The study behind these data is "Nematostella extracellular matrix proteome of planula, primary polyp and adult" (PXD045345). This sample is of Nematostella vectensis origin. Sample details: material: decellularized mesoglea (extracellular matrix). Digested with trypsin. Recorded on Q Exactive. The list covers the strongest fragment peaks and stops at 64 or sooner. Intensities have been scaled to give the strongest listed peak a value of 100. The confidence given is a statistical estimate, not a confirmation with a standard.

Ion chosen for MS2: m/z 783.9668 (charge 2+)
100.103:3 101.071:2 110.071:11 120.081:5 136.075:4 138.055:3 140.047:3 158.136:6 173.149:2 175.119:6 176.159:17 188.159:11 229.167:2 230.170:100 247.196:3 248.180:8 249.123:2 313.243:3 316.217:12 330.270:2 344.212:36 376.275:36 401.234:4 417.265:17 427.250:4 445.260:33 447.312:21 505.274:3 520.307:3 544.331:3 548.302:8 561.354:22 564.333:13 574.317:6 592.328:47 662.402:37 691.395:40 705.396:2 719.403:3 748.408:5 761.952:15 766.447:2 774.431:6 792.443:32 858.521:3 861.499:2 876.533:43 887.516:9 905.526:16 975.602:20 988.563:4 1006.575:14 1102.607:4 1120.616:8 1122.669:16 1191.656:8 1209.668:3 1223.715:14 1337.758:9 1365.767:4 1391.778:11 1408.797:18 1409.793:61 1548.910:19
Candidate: [+229.1629]-NTFVTLTNAK[+229.1629]
How sure: confident
Alternatives: -
PTMs: a TMT 6/10/11-plex tag on the N-terminus and a TMT 6/10/11-plex tag on K10; Molecular formula: C65[13C]8H121N15[15N]2O20; Calculated monoisotopic mass: 1565.9183 Da; Precursor error: +0.5 ppm; Matched intensity: 71%; Backbone bonds with an ion: 9 of 9; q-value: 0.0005; Organism: Nematostella vectensis; Observed mass: 1565.919 Da; Stretches of unproven order: none
Ion assignments:
100.103 3 ?
101.071 2 ?
110.071 11 ?
120.081 5 imm F
136.075 4 ?
138.055 3 ?
140.047 3 ?
158.136 6 ?
173.149 2 ?
175.119 6 ?
176.159 17 ?
188.159 11 ?
229.167 2 ?
230.170 100 intact tag
247.196 3 ?
248.180 8 ?
249.123 2 internal TF
313.243 3 ?
316.217 12 a1
330.270 2 ?
344.212 36 b1
376.275 36 y1
401.234 4 ?
417.265 17 a2
427.250 4 b2-H2O
445.260 33 b2
447.312 21 y2
505.274 3 ?
520.307 3 ?
544.331 3 y3-NH3
548.302 8 ?
561.354 22 y3
564.333 13 a3
574.317 6 b3-H2O
592.328 47 b3
662.402 37 y4
691.395 40 b4
705.396 2 ?
719.403 3 ?
748.408 5 ?
761.952 15 ?
766.447 2 ?
774.431 6 b5-H2O
792.443 32 b5
858.521 3 y6-H2O
861.499 2 ?
876.533 43 y6
887.516 9 b6-H2O
905.526 16 b6
975.602 20 y7
988.563 4 b7-H2O
1006.575 14 b7
1102.607 4 b8-H2O
1120.616 8 b8
1122.669 16 y8
1191.656 8 b9
1209.668 3 ?
1223.715 14 y9
1337.758 9 ?
1365.767 4 ?
1391.778 11 ?
1408.797 18 ?
1409.793 61 ?
1548.910 19 ?